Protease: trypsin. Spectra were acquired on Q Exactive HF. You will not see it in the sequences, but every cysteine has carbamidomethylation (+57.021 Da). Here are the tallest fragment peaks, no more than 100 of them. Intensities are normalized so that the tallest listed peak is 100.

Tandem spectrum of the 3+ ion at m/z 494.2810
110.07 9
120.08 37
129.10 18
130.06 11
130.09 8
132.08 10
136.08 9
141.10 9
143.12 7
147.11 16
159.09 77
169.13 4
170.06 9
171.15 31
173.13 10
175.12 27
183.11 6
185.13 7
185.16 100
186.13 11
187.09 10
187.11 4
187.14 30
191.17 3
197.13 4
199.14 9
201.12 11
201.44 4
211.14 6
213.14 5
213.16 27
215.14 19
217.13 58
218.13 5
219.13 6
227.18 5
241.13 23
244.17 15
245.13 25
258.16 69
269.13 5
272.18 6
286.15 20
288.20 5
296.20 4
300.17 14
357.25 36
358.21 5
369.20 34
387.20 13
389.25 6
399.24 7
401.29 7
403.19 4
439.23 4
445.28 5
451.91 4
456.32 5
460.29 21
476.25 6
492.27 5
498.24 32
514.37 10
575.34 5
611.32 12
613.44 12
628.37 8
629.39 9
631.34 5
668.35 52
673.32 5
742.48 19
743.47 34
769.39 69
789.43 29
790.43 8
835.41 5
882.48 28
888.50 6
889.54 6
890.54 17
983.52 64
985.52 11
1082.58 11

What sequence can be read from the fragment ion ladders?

The precursor sits at m/z 494.2810 with charge 3+, so the neutral mass is 1479.821 Da.

The y series goes from the C-terminus, and its starting value is water plus a proton (19.018):
y1 175.12: +156.10 = R
y3 369.20: +194.08 = perhaps G + H (order unknown)
y4 498.24: +129.04 = E
y5 611.32: +113.08 = L/I
y6 668.35: +57.03 = G
y7 769.39: +101.04 = T
y8 882.48: +113.09 = L/I
y9 983.52: +101.04 = T
y10 1082.58: +99.06 = V
Subtract the last y ion from the whole peptide (MH+): 398.25 = residues not identified by this step

We read the b series from the N-terminus, starting from a proton (1.007):
b2 213.16: +212.15 = perhaps L/I + V (order unknown)
b3 399.24: +186.08 = W

What the steps support is <gap 212.15>WVTLTGLE<gap 194.08>R; they leave the rest open. I and L are not distinguished.

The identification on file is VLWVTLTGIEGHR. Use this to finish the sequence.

- VL: calculated 212.152, observed 212.15
- GH: calculated 194.080, observed 194.08
Whole peptide: calculated 1479.820 Da, measured 1479.821.

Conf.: 0.99
Marked peaks: 110.07 -> immonium H, 159.09 -> immonium W, 175.12 -> y1, 185.16 -> a2, 213.16 -> b2, 369.20 -> y3, 387.20 -> internal WVT, 399.24 -> b3, 492.27 -> y9++, 498.24 -> y4, 611.32 -> y5, 668.35 -> y6, 769.39 -> y7, 882.48 -> y8, 983.52 -> y9, 1082.58 -> y10